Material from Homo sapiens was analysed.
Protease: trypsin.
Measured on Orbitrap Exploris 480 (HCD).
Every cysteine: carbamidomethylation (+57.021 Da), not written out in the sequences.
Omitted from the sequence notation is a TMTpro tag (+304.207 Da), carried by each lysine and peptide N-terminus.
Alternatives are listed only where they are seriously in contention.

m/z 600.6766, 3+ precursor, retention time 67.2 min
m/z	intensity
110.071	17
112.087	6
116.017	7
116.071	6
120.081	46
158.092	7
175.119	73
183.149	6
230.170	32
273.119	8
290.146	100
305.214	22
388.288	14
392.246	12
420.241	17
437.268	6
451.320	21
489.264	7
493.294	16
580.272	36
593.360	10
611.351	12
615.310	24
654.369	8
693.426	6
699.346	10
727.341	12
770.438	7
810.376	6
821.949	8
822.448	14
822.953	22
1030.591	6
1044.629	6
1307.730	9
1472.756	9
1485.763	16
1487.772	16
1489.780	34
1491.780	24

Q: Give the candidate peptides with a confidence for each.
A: STPYKPIDDR
Confidence: 0.99

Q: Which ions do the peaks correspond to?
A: 175.119: y1, 290.146: y2, 615.310: y5, 1307.730: y8, 654.369: y8++, 392.246: b1, 493.294: b2, 593.360: b5++, 158.092: y1-NH3, 273.119: y2-NH3, 1030.591: y6-NH3, 693.426: internal-PYK, 112.087: R-NH3 immonium, 305.214: tag ion

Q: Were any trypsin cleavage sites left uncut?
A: There are none.

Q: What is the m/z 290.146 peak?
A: The ion at m/z 290.146 is y2, corresponding to the last 2 residues (DR), charge 1+.

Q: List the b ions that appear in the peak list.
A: b1, b2 and b5.

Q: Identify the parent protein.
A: ATPase family gene 2 protein homolog A (AFG2A, Q8NB90), residues 250 to 259.